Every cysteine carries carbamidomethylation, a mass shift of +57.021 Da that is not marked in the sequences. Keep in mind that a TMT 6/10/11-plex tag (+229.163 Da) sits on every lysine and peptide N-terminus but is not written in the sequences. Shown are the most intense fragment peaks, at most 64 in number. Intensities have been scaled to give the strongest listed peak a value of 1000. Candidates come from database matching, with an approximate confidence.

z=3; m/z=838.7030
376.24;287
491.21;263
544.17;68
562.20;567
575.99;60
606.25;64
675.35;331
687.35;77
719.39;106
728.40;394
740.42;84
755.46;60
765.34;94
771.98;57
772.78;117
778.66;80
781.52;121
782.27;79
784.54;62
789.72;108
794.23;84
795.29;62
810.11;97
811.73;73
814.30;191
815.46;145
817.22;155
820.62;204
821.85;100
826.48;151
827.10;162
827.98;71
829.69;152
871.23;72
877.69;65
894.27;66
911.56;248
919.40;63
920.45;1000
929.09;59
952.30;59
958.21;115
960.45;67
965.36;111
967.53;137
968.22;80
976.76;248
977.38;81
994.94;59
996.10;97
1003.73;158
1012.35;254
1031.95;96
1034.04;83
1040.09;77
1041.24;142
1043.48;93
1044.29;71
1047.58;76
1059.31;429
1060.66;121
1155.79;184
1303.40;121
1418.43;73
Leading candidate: ES[Phospho]SDDDTPFDGSNYLADK (confidence 0.50) / ESS[Phospho]DDDTPFDGSNYLADK (confidence 0.35) / ESSDDDT[Phospho]PFDGSNYLADK (confidence 0.15)
Observed mass: 2513.087 Da
Fragment matches, taking the likeliest candidate: b14(2+) 920.45, y3 562.20, b7 1059.31, y11(2+) 728.40, y4 675.35, y1 376.24, y2 491.21, b16(2+) 1012.35, b15(2+) 976.76, b7-H2O 1041.24, b9 1303.40, b12-H2O(2+) 772.78, b6 958.21, b13-H3PO4(2+) 789.72, y11-H2O(2+) 719.39, b10 1418.43, b14-H3PO4(2+) 871.23, y3-H2O 544.17, y9(2+) 606.25, y16(2+) 994.94

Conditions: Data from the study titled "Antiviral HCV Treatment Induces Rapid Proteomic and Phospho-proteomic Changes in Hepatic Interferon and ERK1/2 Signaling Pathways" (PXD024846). Sample origin: Homo sapiens. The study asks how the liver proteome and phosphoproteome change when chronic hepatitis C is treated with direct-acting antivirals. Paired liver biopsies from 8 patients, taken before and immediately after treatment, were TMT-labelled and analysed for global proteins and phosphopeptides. Sample details: material: liver biopsy; clinical group: chronic hepatitis C virus infection; treatment: before and after direct-acting antiviral therapy mixed in TMT plex. Instrument = Orbitrap Fusion. Fragment tolerance: 0.5 m/z.